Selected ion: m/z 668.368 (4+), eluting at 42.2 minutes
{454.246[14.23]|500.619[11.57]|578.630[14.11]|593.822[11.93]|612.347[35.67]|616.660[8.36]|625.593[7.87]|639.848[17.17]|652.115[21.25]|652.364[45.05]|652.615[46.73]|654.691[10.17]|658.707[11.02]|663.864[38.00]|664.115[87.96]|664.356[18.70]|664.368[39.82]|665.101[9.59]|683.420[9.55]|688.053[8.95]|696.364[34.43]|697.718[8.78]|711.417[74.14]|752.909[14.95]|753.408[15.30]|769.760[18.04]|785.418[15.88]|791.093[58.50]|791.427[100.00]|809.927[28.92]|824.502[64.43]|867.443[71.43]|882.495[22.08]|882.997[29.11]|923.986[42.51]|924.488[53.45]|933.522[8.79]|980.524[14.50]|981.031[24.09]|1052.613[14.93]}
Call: SGPRTLVLLDNLNVRDTHSLFFR, highly likely, 90%
PTMs: none | Theoretical neutral mass: 2669.4402 Da | Share of listed intensity explained: 63% | Cleavages seen: 8 of 22 | Protein: Dolichyl-diphosphooligosaccharide--protein glycosyltransferase 48 kDa subunit (Ddost, O54734) | Measured neutral mass: 2669.443 Da | Order not shown by the fragments: S1-L6, N13-D16, T17-R23
Fragment annotation:
- p-NH3++++, 664.115
- b7, 711.417
- y14++, 867.443
- b8, 824.502
- y15++ M+1, 924.488
- y15++, 923.986
- p-NH3++++ M+1, 664.368
- p-H2O++++, 663.864
- b6, 612.347
- y11++, 696.364
- b16++ M+1, 882.997
- y13++, 809.927
- y16++ M+1, 981.031
- b16++, 882.495
- y12++ M+1, 753.408
- y12++, 752.909
- b10, 1052.613
- y16++, 980.524
- y7++, 454.246
- y14+++, 578.630
- a7, 683.420

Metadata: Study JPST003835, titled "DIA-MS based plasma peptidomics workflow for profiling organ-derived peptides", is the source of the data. Species sampled: Mus musculus. Protease treatment was omitted before the peptides were measured. Data were collected on timsTOF HT.